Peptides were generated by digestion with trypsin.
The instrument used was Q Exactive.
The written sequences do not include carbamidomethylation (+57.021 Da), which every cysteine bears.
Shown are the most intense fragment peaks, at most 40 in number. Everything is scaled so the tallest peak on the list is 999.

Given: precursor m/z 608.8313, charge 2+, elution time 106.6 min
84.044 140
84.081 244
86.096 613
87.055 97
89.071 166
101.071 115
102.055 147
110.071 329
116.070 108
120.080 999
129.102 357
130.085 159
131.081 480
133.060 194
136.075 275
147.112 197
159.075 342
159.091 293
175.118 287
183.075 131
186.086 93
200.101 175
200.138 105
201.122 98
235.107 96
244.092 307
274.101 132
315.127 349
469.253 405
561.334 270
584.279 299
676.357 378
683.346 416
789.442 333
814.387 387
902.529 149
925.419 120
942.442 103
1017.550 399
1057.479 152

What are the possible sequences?
AQDLIDALTTR
Est. probability: 99%
Close rivals: none found

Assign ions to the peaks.
Imm-L/I 86.10
y(9) 1017.55
y(6) 676.36
b(3) 315.13
y(7) 789.44
y(1) 175.12
y(5) 561.33
b(2) 200.10
y(8) 902.53
Imm-Q-NH3 84.04
b(2)-NH3 183.08
Imm-Q 101.07

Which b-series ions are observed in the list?
b2 and b3.